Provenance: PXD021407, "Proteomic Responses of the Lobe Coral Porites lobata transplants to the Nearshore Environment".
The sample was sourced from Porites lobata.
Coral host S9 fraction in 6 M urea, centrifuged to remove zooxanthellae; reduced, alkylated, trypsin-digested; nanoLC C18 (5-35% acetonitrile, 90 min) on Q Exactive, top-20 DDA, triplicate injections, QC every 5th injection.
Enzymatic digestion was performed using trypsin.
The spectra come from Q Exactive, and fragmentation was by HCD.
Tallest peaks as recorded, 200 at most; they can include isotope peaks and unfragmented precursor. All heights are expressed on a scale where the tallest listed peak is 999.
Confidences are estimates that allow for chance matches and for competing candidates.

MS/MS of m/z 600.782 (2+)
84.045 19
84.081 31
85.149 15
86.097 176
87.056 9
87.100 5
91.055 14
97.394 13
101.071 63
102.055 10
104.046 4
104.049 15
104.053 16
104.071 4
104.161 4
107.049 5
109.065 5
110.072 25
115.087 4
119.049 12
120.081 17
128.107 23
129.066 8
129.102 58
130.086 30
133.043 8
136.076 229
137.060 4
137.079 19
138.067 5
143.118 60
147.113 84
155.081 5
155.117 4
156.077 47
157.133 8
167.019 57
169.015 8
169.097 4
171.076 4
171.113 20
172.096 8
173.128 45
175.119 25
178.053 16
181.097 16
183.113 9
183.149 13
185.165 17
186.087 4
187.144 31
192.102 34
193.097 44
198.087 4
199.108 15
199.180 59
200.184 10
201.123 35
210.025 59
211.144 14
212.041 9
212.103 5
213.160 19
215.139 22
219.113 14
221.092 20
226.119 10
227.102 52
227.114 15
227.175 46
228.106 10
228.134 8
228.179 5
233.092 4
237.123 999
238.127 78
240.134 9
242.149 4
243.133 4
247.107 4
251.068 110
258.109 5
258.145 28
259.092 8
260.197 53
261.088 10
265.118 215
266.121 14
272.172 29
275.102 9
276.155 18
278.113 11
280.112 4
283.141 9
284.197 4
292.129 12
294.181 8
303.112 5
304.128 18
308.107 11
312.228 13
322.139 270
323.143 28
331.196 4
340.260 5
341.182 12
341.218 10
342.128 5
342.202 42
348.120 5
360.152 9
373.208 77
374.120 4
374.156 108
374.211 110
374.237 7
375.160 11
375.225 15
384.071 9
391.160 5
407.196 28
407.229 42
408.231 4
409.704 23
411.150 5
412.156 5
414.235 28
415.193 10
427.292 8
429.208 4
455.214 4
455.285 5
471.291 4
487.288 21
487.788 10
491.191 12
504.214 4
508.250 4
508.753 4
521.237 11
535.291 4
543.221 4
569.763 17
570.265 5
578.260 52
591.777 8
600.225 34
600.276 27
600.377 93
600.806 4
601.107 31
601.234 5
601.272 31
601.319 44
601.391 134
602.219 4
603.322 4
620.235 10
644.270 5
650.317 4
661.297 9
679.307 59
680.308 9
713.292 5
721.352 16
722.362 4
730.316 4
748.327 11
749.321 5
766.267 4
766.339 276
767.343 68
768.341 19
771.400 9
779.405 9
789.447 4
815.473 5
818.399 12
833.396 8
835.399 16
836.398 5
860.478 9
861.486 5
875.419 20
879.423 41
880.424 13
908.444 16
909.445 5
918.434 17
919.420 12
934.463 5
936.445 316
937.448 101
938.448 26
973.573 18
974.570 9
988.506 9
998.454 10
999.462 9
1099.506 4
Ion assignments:
y1+ +K: 147.113
y2+ +E: 276.155
y3+ +M: 407.196
y4+ +N: 521.237
y5+ +G: 578.260
y6+ +T: 679.307
y7+ +S: 766.339
y8+ +I: 879.423
y9+ +G: 936.445
y10+ +Y: 1099.506
b2+ +TY: 265.118
b3+ +G: 322.139
y1-H2O+: 129.102
y1-NH3+: 130.086
y2-H2O+: 258.145
y4-NH3+: 504.214
y6-H2O+: 661.297
y7-H2O+: 748.327
y9-H2O+: 918.434
y9-NH3+: 919.420
b2-H2O+: 247.107
b3-H2O+: 304.128
a2+: 237.123
precursor-H2O++: 591.777
int(GI-CO): 143.118
int(GI): 171.113
int(IS-CO): 173.128
int(IS-H2O): 183.113
int(YG-CO): 193.097
int(IS): 201.123
int(YG): 221.092
int(ME): 261.088
int(GNM): 303.112
int(STGN): 360.152
imm. E-H2O: 84.045
imm. K-NH3: 84.081
imm. L/I: 86.097
imm. N: 87.056
imm. E: 102.055
imm. M: 104.053
imm. Y: 136.076
imm. L/I isotope: 87.100
imm. Y isotope: 137.079
a2+ isotope: 238.127
b2+ isotope: 266.121
b3+ isotope: 323.143
y6+ isotope: 680.308
y7+ isotope: 767.343
y7+ 2nd isotope: 768.341
y8+ isotope: 880.424
y9+ isotope: 937.448
y9+ 2nd isotope: 938.448
Ranking:
  TYGISTGNMEK [confident, 99%]
Molecular formula: C50H81N13O19S
Calculated monoisotopic mass: 1199.5492 Da
Taxon: Porites lobata
Order taken from the database: none